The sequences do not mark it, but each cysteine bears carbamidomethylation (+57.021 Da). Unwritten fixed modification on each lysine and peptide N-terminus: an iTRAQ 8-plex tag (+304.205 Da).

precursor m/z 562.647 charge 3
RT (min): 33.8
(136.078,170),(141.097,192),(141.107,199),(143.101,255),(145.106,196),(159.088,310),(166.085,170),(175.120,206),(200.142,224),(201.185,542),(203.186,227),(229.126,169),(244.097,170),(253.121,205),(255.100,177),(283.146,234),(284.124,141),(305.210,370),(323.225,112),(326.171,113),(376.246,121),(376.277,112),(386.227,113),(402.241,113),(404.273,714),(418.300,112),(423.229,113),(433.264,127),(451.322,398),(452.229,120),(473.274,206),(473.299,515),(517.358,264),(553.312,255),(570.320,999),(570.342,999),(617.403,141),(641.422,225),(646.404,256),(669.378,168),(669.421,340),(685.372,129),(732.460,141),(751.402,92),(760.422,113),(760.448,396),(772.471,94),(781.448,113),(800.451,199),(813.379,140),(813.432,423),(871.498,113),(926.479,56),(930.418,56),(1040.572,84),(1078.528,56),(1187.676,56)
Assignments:
m/z 175.120: y1
m/z 284.124: internal ADP
m/z 305.210: intact tag
m/z 402.241: y3
m/z 404.273: b1
m/z 473.274: y4
m/z 517.358: b2
m/z 553.312: y5-NH3
m/z 570.342: y5
m/z 646.404: b3
m/z 685.372: y6
m/z 760.448: b4
m/z 813.432: y8
Top candidate: VLENLGADPANIR (high)
Cleavages seen: 10 of 12
Precursor neutral mass: 1684.919 Da

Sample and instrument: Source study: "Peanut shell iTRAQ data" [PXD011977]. The sample is from Arachis hypogaea. Experimental condition: run type: fraction series; material: shell; extract: high-pH reversed-phase peptide fraction; itraq channels: mixed treatment conditions. Proteins were proteolysed with trypsin. The peptides were measured on TripleTOF 5600.